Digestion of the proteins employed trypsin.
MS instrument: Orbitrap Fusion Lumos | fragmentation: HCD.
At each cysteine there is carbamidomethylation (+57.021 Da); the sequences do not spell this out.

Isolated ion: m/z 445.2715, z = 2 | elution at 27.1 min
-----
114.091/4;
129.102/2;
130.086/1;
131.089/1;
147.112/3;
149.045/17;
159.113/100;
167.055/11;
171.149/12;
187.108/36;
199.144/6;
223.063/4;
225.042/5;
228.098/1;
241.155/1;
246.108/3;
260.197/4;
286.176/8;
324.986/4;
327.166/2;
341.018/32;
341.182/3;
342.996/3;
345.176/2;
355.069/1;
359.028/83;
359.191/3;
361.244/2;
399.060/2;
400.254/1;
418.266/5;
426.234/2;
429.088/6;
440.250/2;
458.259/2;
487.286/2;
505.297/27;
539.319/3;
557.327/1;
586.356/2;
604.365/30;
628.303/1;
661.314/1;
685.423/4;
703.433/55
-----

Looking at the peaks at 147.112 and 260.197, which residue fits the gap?
It works out to 113.085, which fits leucine or isoleucine (L/I) (residue mass 113.084).

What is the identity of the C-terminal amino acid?
Lysine, symbol K.

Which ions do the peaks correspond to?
[(147.112, "y1"), (260.197, "y2"), (361.244, "y3"), (418.266, "y4"), (505.297, "y5"), (604.365, "y6"), (703.433, "y7"), (187.108, "b2"), (286.176, "b3"), (129.102, "y1-H2O"), (130.086, "y1-NH3"), (400.254, "y4-H2O"), (487.286, "y5-H2O"), (586.356, "y6-H2O"), (685.423, "y7-H2O"), (159.113, "a2"), (171.149, "VV-CO internal"), (199.144, "VV internal"), (228.098, "SGT-H2O internal"), (246.108, "SGT internal"), (345.176, "VSGT internal"), (359.191, "SGTL internal")]

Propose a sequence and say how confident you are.
SVVVSGTLK, 99%

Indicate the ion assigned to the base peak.
Ion: a2. m/z: 159.113. Corresponds to the first 2 residues (SV), charge 1+, minus CO.

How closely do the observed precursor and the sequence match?
The expected m/z is 445.2713, making the error +0.5 ppm.